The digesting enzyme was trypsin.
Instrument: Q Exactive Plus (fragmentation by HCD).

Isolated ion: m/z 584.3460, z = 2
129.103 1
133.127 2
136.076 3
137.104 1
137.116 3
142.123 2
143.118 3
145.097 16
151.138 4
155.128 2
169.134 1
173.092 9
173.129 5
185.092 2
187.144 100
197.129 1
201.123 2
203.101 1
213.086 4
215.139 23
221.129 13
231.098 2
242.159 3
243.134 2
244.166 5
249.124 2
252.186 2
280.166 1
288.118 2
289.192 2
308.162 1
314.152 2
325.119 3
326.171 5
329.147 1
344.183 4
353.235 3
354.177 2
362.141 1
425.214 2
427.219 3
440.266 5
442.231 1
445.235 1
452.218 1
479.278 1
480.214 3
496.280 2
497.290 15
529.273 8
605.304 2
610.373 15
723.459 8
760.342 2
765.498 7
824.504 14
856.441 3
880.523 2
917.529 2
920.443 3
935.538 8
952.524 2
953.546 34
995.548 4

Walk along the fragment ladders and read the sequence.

The uncharged mass of the precursor at m/z 584.3460 (2+) is 1166.677 Da.

The y ions, taken from the C-terminus, build up from water plus a proton (19.018):
y1 151.138: +132.120 = K(+4.03)
y2 252.186: +101.048 = T
y3 353.235: +101.049 = T
y4 440.266: +87.031 = S
y5 497.290: +57.024 = G
y6 610.373: +113.083 = L/I
y7 723.459: +113.086 = L/I
y8 824.504: +101.045 = T
y9 953.546: +129.042 = E
Going from the last y ion to the whole peptide (MH+): 214.14 = a gap, perhaps L/I + T

The b ions, taken from the N-terminus, build up from a proton (1.007):
b2 215.139: +214.132 = a gap, perhaps L/I + T
b3 344.183: +129.044 = E
b4 445.235: +101.052 = T

What the steps support is [gap 214.132]ETLLGSTTK[+4.0251]; they leave the rest open. Leu and Ile weigh the same, so both are written L.

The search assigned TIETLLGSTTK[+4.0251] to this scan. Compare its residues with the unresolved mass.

TI weighs 214.132, for the gap of 214.132.
Whole peptide: calculated 1166.670 Da, measured 1166.677.

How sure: very high
Labelled peaks: 151.138 [y1]; 252.186 [y2]; 353.235 [y3]; 440.266 [y4]; 497.290 [y5]; 610.373 [y6]; 723.459 [y7]; 824.504 [y8]; 953.546 [y9]; 215.139 [b2]; 344.183 [b3]; 445.235 [b4]; 133.127 [y1-H2O]; 479.278 [y5-H2O]; 935.538 [y9-H2O]; 197.129 [b2-H2O]; 326.171 [b3-H2O]; 427.219 [b4-H2O]; 187.144 [a2]; 185.092 [TT-H2O internal]; 203.101 [TT internal]; 213.086 [ET-H2O internal]; 231.098 [ET internal]; 243.134 [IE internal]